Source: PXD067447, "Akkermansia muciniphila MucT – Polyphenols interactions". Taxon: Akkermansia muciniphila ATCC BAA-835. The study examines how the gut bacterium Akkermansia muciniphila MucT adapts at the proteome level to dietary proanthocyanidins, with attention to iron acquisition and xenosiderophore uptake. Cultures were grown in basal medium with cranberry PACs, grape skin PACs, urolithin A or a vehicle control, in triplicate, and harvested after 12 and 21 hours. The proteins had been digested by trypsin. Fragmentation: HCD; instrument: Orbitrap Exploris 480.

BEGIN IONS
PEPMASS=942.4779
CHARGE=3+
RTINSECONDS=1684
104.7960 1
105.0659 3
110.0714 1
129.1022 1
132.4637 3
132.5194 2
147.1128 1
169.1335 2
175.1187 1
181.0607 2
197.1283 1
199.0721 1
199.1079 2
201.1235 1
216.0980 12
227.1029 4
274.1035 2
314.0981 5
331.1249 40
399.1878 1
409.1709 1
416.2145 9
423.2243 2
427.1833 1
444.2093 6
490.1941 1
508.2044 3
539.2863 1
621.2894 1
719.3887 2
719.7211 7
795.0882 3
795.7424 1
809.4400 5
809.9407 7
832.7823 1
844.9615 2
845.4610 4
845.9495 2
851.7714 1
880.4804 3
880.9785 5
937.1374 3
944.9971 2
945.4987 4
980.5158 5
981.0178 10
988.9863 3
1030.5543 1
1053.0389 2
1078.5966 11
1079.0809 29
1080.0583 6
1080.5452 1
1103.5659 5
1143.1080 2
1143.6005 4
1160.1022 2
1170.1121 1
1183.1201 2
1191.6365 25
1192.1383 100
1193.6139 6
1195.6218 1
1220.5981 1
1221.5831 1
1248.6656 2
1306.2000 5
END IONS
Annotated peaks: 175.12 -> y1+, 809.44 -> y14++, 844.96 -> y15++, 880.48 -> y16++, 945.00 -> y17++, 980.52 -> y18++, 1143.11 -> y21++, 1191.64 -> y22++, 216.10 -> b2+, 331.12 -> b3+, 444.21 -> b4+, 1183.12 -> y22-NH3++, 199.07 -> b2-NH3+, 314.10 -> b3-NH3+, 427.18 -> b4-NH3+, 416.21 -> a4+, 423.22 -> internal-PEPV, 539.29 -> internal-PVAEAA, 809.94 -> y14++ isotope, 845.46 -> y15++ isotope, 880.98 -> y16++ isotope, 945.50 -> y17++ isotope, 981.02 -> y18++ isotope
Peptide candidates:
1. SQDIPEPVAEAAPSYAPTTRVQQLTR [0.90]
PTMs: none
Elemental formula: C122H197N35O42
Calculated mass: 2824.4355 Da
Precursor error: -8.4 ppm
Share of listed intensity explained: 40%
Organism: Akkermansia muciniphila
Observed mass: 2824.412 Da
Order not shown by the fragments: S1-Q2, E6-V8, P13-T25